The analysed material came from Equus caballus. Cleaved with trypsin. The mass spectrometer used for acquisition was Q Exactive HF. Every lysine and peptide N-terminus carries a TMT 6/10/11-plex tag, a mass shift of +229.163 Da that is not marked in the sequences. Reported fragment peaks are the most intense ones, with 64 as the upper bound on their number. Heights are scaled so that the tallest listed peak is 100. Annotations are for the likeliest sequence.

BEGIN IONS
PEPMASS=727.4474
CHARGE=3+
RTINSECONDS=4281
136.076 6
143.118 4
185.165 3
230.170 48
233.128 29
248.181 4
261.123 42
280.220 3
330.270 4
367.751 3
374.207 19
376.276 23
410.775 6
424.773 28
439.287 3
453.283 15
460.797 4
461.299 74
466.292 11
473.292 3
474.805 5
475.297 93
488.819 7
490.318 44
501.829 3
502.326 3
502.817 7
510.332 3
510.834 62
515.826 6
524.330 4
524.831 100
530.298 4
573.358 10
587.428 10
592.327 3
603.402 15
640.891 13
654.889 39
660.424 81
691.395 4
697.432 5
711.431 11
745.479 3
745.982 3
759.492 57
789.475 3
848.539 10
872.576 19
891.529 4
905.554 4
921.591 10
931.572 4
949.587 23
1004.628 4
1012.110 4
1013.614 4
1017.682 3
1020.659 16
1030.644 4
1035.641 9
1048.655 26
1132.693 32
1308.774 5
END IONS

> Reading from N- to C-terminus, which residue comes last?
The residue is lysine (K).

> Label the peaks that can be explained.
376.28 (y1+); 490.32 (y2+); 603.40 (y3+); 660.42 (y4+); 759.49 (y5+); 872.58 (y6+); 1035.64 (y7+); 1132.69 (y8+); 587.43 (b1+); 367.75 (b2++); 848.54 (b3+); 424.77 (b3++); 949.59 (b4+); 475.30 (b4++); 1048.66 (b5+); 524.83 (b5++); 573.36 (b6++); 1308.77 (b7+); 654.89 (b7++); 711.43 (b8++); 789.48 (b10++); 473.29 (y2-NH3+); 931.57 (b4-H2O+); 466.29 (b4-H2O++); 1030.64 (b5-H2O+); 515.83 (b5-H2O++); 921.59 (a4+); 1020.66 (a5+); 233.13 (int(PY-CO)); 261.12 (int(PY)); 374.21 (int(PYI)); 530.30 (int(PYIVG)); 136.08 (imm. Y); 230.17 (cleaved tag)

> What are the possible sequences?
* KFNTVPYIVGINK, 99%

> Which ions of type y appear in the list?
y1, y2, y3, y4, y5, y6, y7 and y8.

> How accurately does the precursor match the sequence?
The m/z calculates to 727.4519, so the error is -6.1 ppm.

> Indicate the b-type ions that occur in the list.
b1, b2, b3, b4, b5, b6, b7, b8 and b10.